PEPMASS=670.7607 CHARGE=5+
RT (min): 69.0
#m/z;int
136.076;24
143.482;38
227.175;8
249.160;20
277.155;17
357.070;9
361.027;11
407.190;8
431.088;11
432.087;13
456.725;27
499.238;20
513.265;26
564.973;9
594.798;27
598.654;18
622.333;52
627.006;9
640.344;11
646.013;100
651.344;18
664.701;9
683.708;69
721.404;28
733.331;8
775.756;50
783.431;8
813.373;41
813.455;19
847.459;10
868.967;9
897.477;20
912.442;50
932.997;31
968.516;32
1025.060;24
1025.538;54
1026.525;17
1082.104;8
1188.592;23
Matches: {"DRPSVEEVIYLLAATELVHVDSDKNK[Carbamidomethyl]VPR": 0.10, "DRPSVEEVIYLLAATELVH[Carbamidomethyl]VDSDKNKVPR": 0.10, "DRPSVEEVIYLLAATELVHVDSDK[Carbamidomethyl]NKVPR": 0.10}
The fragments leave the site open.
Precursor neutral mass: 3348.767 Da
Ion assignments (best match):
564.973  y(14) 3+
897.477  y(15) 2+
598.654  y(15) 3+
932.997  y(16) 2+
622.333  y(16) 3+
968.516  y(17) 2+
646.013  y(17) 3+
1025.060  y(18) 2+
683.708  y(18) 3+
721.404  y(19) 3+
775.756  y(20) 3+
813.455  y(21) 3+
813.373  b(7)
407.190  b(7) 2+
912.442  b(8)
456.725  b(8) 2+
513.265  b(9) 2+
1188.592  b(10)
594.798  b(10) 2+
651.344  b(11) 2+
227.175  internal LL
249.160  internal IY-CO
277.155  internal IY
136.076  imm Y

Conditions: Sample source (organism): Caenorhabditis elegans. Recorded for this sample: treatment: BS3 cross-linking; dose: 0.5 mM BS3; extract: in-gel trypsin digest of cross-linked bands. Digest: trypsin. Acquisition instrument: Orbitrap Ascend.